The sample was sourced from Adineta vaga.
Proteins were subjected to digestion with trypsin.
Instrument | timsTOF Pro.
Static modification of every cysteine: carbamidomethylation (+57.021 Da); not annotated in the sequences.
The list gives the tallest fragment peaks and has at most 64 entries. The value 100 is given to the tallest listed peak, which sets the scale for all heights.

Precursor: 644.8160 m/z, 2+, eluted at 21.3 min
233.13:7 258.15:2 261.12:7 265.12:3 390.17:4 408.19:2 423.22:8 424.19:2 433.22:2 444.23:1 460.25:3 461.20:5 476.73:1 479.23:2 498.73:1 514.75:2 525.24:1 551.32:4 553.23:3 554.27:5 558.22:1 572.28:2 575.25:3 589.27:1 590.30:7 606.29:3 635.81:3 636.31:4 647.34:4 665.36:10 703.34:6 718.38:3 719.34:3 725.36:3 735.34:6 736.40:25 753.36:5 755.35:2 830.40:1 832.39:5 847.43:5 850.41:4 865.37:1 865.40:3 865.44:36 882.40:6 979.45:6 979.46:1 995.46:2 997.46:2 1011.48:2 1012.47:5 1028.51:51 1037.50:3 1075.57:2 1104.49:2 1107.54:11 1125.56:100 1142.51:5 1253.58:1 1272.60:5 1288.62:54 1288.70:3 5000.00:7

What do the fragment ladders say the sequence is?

With m/z 644.8160 and charge 2+, the precursor has a neutral mass of 1287.617 Da.

With water plus a proton (19.018) as the starting point, the y ladder from the C-terminus reads:
y? 423.22: +404.20 = residues not identified by this step
y? 551.32: +128.10 = K
y? 665.36: +114.04 = N
y? 736.40: +71.04 = A
y? 865.44: +129.04 = E
y? 1028.51: +163.07 = Y
y? 1125.56: +97.05 = P
Remainder from the last y ion to MH+: 163.06 = Y

b ladder (N-terminus first), start = proton (1.007):
b2 261.12: +260.11 = possibly L/I + M(+15.99), or P + Y (order not shown)
b3 424.19: +163.07 = Y
b4 553.23: +129.04 = E
b? 1142.51: +589.28 = residues not identified by this step
From the final b ion to the full peptide (MH+, water subtracted): 128.10 = K

Joining the ladders at b 1142.51 and y 423.22: 276.10 = possibly E + F (order not shown)

That gives YPYEANK[gap 276.10]K; these steps do not settle the rest.

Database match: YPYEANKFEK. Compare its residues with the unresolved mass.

276.10: FE, 276.111 by calculation
Peptide mass: 1287.614 Da (calculated).

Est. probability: 99%
Assignments:
- y9, 1125.56
- parent, 1288.62
- y8, 1028.51
- y7, 865.44
- y6, 736.40
- y9-H2O, 1107.54
- y5, 665.36
- y3, 423.22
- b2, 261.12
- a2, 233.13
- internal PYEANK, 703.34
- internal PYEA, 461.20
- b9, 1142.51
- y7-H2O, 847.43
- y9-H2O²⁺, 554.27
- y4, 551.32
- internal PYE, 390.17
- parent-NH3²⁺, 636.31
- b4, 553.23
- y6-H2O, 718.38
- internal PYEAN, 575.25
- parent-H2O²⁺, 635.81
- b3, 424.19
- y7²⁺, 433.22
- y2-H2O, 258.15
- b8-H2O, 995.46
- y8-NH3, 1011.48
- a4, 525.24
- b8-NH3²⁺, 498.73